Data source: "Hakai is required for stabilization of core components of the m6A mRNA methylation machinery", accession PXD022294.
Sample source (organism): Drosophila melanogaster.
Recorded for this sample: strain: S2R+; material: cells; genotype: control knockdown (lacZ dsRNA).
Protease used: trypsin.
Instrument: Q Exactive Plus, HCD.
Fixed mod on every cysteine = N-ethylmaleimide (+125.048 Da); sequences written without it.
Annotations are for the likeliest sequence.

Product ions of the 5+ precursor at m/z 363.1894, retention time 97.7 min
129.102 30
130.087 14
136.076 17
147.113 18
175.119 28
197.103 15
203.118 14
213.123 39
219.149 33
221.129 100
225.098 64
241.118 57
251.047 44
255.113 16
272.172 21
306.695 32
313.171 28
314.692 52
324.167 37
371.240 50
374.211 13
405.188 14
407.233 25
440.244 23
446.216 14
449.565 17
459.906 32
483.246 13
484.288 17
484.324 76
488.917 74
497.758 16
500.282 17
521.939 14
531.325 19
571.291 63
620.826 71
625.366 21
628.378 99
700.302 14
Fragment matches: y1 (147.113), y4 (531.325), y5 (628.378), y5²⁺ (314.692), y7²⁺ (440.244), y8²⁺ (497.758), y9²⁺ (571.291), y10²⁺ (620.826), y11³⁺ (459.906), y12³⁺ (488.917), y13³⁺ (521.939), y1-H2O (129.102), y1-NH3 (130.087), a2 (221.129), internal-SH-CO (197.103), internal-SH (225.098), internal-VSH (324.167)
Sequence: TFVSHVFDNHPDRLK 0.99
Modifications: none
Calculated mass: 1810.9115 Da
Matched intensity: 54%
Bonds covered: 10 of 14
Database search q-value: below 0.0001
Protein match: Ubiquitin conjugation factor E4 A (Ube4A, Q9U4F8)
Location: 631-645